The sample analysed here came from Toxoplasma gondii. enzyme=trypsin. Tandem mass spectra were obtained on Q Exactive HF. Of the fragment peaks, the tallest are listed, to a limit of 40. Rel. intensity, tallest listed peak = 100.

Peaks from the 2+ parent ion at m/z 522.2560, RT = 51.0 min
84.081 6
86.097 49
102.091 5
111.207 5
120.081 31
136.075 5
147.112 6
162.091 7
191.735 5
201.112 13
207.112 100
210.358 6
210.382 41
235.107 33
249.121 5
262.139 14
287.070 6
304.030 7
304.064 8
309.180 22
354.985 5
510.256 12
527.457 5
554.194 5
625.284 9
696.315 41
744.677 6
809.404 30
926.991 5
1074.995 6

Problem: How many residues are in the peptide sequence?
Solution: Peptide length = 9 residues.

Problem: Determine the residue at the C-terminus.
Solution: The residue is lysine (K).

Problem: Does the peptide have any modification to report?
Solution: No, none.

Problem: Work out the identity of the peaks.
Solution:
m/z 207.11: a2
m/z 86.10: imm L/I
m/z 696.32: y6
m/z 235.11: b2
m/z 120.08: imm F
m/z 809.40: y7
m/z 262.14: y2
m/z 510.26: y4
m/z 625.28: y5
m/z 84.08: imm K-NH3
m/z 147.11: y1
m/z 249.12: internal TF

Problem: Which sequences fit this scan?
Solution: SFIADTFDK (99%)